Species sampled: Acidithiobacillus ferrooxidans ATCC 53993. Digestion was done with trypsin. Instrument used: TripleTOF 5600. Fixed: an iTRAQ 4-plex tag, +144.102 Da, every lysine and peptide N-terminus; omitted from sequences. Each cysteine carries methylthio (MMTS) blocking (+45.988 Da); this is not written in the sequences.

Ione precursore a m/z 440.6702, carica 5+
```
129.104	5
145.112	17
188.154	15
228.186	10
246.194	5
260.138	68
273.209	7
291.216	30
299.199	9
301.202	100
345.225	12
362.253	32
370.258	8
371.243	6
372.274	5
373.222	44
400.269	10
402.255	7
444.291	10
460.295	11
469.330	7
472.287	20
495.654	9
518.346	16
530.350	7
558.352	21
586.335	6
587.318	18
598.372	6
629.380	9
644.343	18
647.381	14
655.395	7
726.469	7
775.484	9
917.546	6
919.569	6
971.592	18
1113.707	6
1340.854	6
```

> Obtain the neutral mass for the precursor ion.
2198.315 Da, where the mass equals 5 times (m/z − 1.00728).

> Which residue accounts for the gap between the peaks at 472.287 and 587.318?
Observed 115.031, residue mass 115.027, matched to aspartate (D).

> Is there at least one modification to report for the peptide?
Modifications to report: none.

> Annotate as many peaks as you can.
b1 260.138, b2 373.222, y2 362.253, y1 291.216, y8++ 558.352, b3 472.287, b4 587.318, b5 644.343, y4 518.346, y5 647.381, a2 345.225, y6++ 460.295, a3 444.291, y10+++ 495.654, y5-H2O 629.380, internal PK 370.258, internal KPV 469.330, internal PVKEG 655.395, y6 919.569, internal PVKE 598.372, internal VK 372.274

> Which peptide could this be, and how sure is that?
DLVDGAPKPVKEGVAK (almost certain, 99%)

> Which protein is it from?
Large ribosomal subunit protein bL12 (rplL, B5ELX1), residues 93 to 108.

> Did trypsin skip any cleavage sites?
1, on the C-terminal side of K11.

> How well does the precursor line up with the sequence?
The theoretical value, m/z 440.6697, yields a relative error of +1.1 ppm.